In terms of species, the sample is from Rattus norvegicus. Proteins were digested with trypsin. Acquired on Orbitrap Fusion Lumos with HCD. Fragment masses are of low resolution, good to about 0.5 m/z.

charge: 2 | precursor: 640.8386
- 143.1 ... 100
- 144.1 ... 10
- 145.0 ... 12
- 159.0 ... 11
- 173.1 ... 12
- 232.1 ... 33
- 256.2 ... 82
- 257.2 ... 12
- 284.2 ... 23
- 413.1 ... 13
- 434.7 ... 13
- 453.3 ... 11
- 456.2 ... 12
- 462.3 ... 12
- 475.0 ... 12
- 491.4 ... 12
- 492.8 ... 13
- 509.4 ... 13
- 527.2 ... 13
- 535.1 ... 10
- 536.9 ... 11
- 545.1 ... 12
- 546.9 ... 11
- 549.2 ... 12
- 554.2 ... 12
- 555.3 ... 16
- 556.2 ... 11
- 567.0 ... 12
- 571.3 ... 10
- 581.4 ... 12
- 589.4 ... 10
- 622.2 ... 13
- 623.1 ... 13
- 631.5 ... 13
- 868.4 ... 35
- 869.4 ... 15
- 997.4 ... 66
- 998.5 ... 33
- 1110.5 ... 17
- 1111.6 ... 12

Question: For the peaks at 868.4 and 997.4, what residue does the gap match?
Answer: The spacing comes out at 129.0. That corresponds to glutamate (E), residue mass 129.0.

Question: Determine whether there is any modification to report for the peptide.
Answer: Yes, this peptide has carbamidomethylation on the N-terminus.

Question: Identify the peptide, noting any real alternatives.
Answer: [Carbamidomethyl]-IIEGGAAHKDGR (confidence 85%)

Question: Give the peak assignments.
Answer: 232.1 y_2, 868.4 y_9, 434.7 y_9++, 997.4 y_10, 1110.5 y_11, 284.2 b_2, 413.1 b_3, 527.2 b_5, 546.9 y_11-H2O++, 143.1 a_1, 256.2 a_2, 869.4 y_9 iso1, 998.5 y_10 iso1, 1111.6 y_11 iso1